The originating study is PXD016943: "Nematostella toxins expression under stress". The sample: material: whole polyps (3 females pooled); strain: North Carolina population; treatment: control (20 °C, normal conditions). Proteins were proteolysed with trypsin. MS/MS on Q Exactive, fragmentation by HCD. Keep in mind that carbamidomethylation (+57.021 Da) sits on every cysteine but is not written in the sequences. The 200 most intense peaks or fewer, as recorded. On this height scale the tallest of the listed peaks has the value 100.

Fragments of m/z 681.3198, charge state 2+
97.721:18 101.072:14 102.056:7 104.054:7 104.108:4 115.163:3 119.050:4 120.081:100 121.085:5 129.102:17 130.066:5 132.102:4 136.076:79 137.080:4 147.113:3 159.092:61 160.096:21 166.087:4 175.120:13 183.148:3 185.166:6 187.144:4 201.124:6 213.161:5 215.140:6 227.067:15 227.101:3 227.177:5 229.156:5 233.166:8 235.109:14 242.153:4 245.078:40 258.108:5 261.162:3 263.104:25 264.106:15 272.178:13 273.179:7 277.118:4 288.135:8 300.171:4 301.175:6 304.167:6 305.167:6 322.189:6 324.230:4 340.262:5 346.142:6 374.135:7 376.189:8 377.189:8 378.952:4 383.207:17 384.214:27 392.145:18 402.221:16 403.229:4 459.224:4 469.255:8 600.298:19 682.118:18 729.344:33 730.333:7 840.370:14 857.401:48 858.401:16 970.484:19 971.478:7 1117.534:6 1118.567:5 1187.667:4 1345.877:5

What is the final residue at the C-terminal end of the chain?
Arginine, symbol R.

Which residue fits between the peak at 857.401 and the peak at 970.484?
Between the peaks lies a gap of 113.083, matching leucine or isoleucine (L/I), for which the residue mass is 113.084.

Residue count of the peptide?
Its length is 10 residues.

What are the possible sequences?
EDFLQEMFFR [confident]

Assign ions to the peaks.
- imm Q, 101.072
- a1, 102.056
- imm M, 104.054
- imm F, 120.081
- imm F iso1, 121.085
- y1, 175.120
- b2-H2O, 227.067
- internal FL-CO, 233.166
- internal DF-CO, 235.109
- internal LQ, 242.153
- b2, 245.078
- internal QE, 258.108
- internal FL, 261.162
- internal DF, 263.104
- y2, 322.189
- b3-H2O, 374.135
- internal DFL, 376.189
- b3, 392.145
- y3, 469.255
- y4, 600.298
- y5, 729.344
- y6-NH3, 840.370
- y6, 857.401
- y6 iso1, 858.401
- y7, 970.484

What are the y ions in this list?
y1, y2, y3, y4, y5, y6 and y7.

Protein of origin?
G domain-containing protein (NEMVEDRAFT_v1g218210, A7SVQ4), residues 176 to 185.

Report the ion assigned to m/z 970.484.
The peak at m/z 970.484 is assigned to y7, which represents the last 7 residues (LQEMFFR), charge 1+.